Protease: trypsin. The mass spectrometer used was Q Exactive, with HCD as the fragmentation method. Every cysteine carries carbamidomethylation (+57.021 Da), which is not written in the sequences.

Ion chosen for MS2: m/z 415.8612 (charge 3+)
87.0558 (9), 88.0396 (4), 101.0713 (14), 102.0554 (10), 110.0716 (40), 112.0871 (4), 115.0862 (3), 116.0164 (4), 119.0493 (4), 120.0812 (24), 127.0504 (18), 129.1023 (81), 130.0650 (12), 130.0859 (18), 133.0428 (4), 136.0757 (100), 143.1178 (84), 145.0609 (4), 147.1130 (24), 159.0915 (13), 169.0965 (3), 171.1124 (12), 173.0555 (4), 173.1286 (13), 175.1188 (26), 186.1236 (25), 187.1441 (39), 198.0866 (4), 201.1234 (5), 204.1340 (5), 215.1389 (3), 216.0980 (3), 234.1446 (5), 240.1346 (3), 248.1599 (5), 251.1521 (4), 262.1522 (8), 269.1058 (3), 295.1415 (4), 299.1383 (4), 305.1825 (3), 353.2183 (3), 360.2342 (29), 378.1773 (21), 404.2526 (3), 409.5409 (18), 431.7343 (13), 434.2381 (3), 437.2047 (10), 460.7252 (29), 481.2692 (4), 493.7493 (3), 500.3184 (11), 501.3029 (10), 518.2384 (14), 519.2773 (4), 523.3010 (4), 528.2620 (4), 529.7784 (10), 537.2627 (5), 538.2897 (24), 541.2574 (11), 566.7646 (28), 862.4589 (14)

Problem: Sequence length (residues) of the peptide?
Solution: The peptide has 11 residues.

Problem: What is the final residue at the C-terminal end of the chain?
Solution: K, lysine.

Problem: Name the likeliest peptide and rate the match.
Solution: GDSLHMHYTGK
Chance of being right: 99%

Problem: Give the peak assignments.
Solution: y1 (147.1130) | y2 (204.1340) | y3 (305.1825) | y7^2+ (437.2047) | y8^2+ (493.7493) | y9^2+ (537.2627) | b2 (173.0555) | y1-H2O (129.1023) | y1-NH3 (130.0859) | y2-H2O (186.1236) | y9-H2O^2+ (528.2620) | a2 (145.0609) | immonium D (88.0396) | immonium H (110.0716) | immonium Y (136.0757)

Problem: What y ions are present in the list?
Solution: y1, y2, y3, y7, y8 and y9.

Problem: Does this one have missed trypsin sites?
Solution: No, none.

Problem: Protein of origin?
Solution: peptidylprolyl isomerase (NEMVEDRAFT_v1g28706, A7S7R3), residues 38 to 48.